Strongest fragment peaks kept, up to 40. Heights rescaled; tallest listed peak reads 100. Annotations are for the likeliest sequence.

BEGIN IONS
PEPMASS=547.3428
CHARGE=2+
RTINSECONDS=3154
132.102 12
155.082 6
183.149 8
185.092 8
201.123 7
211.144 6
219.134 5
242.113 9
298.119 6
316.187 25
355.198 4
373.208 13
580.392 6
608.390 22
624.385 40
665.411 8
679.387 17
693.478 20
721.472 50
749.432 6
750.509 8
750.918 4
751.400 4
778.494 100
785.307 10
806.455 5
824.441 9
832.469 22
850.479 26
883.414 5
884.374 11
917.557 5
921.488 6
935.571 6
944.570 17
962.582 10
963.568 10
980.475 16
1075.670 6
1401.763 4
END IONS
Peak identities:
y1 +L 132.10
y2 +S 219.13
y3 +P 316.19
y4 +G 373.21
b2 +LP 211.14
b6 608.39
b7 +L 721.47
b8 +G 778.49
b10 +PS 962.58
y2-H2O 201.12
y4-H2O 355.20
y10-NH3 963.57
b10-H2O 944.57
a2 183.15
a6 580.39
a7 693.48
internal-GP 155.08
internal-PS 185.09
internal-GPS 242.11
Best hit: LPRGLALGPSL [0.99]
Modifications: none; Elemental formula: C50H88N14O13; Monoisotopic mass: 1092.6655 Da; Precursor error: +5.0 ppm; Explained intensity: 60%; Cleavages seen: 6 of 10; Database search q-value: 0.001; Protein match: Zinc finger protein 408 (ZNF408, Q9H9D4); Protein positions: 57-67; Species: Homo sapiens; Order not shown by the fragments: L1-P2, R3-A6

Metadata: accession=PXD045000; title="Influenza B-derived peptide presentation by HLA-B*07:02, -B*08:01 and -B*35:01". Sampled organism(s): Homo sapiens. Sample details: strain: C1R.B*07:02; material: B-lymphoblastoid cells; genotype: transfected with HLA-B*07:02; treatment: uninfected; extract: HLA class I peptides immunopurified with W6/32 antibody; fraction: pool 4. Digestion enzyme: none used. Tandem mass spectra were obtained on Q Exactive.